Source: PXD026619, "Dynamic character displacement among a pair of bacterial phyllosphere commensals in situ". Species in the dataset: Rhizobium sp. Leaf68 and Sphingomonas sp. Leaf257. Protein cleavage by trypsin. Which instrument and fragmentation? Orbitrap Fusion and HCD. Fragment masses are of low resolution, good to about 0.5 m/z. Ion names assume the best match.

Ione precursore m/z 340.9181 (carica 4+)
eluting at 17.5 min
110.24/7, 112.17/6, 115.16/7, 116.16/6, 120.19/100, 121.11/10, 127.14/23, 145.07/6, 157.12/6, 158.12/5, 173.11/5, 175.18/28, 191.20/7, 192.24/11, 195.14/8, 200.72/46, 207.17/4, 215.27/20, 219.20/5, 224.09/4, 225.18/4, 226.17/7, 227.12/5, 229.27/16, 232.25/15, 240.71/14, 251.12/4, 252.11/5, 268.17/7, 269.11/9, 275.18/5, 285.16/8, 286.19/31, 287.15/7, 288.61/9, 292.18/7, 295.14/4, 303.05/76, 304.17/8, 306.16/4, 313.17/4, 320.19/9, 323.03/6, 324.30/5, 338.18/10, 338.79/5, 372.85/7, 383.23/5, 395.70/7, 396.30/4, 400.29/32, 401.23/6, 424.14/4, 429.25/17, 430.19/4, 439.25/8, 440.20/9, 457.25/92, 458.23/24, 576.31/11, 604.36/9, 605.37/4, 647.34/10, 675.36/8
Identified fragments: {"y1 +R": 175.18, "y3 +PQ": 400.29, "y3(2+)": 200.72, "y5(2+) +GN": 286.19, "b2 +RY": 320.19, "b3 +H": 457.25, "b3(2+)": 229.27, "b4 +F": 604.36, "b5 +A": 675.36, "b5(2+)": 338.18, "b6(2+) +N(deam)": 395.70, "y1-H2O": 157.12, "y2-H2O": 285.16, "y3-NH3": 383.23, "b3-H2O": 439.25, "b3-NH3": 440.20, "a2": 292.18, "a3": 429.25, "a4": 576.31, "y2 or b4(2+)": 303.05, "immonium F": 120.19, "y3 13C": 401.23, "b3 13C": 458.23, "b4 13C": 605.37}
Putative peptide: RYHFAN(deam)GNPQR
Confidence: 90%
PTMs: deamidation on N6; Formula: C59H85N21O17; Monoisotopic mass: 1359.6432 Da; Precursor error: +0.0 ppm; Share of listed intensity explained: 66%; From protein: Acetylornithine aminotransferase (argD, A0A147JA06); Residues: 110-120; Neutral mass: 1359.643 Da; Order taken from the database: R1-Y2, G7-N8, P9-Q10